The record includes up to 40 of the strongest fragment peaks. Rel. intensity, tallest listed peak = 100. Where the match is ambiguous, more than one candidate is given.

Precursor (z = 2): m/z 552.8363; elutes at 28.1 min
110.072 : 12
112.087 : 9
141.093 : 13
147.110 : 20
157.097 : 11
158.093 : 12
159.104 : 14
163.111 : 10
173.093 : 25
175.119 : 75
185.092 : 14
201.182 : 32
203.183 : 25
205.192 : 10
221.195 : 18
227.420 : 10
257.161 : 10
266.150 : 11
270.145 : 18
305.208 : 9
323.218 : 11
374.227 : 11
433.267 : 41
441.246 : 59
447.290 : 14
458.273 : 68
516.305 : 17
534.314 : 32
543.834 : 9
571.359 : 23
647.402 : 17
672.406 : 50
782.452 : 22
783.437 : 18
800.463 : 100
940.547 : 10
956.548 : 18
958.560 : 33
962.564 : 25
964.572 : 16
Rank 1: (+304.21)-QTLPSVR
Confidence: good
Mods: an iTRAQ 8-plex tag on the N-terminus; Chemical formula: C41[13C]7H85N14[15N]O14; Precursor error: -2.3 ppm; Matched intensity: 47%; Bonds covered: 4 of 6; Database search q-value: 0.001; Stretches of unproven order: P4-V6
Fragment matches: y1 (175.12), y4 (458.27), y5 (571.36), y6 (672.41), b1 (433.27), b2 (534.31), b3 (647.40), y1-NH3 (158.09), y2-NH3 (257.16), y4-NH3 (441.25), b2-H2O (516.31), p-H2O²⁺ (543.83), int. PS-CO (157.10), int. PS (185.09), imm(R-NH3) (112.09)

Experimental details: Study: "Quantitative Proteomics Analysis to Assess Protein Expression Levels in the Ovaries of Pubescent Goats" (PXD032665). Origin (species): Capra hircus. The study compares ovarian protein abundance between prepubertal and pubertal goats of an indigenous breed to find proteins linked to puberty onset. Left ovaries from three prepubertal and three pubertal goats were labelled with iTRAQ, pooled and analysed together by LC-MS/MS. Experimental condition: strain: Anhui white goat; material: ovary; itraq mix: prepubertal and pubertal ovaries. Digest: trypsin. The instrument was Q Exactive HF.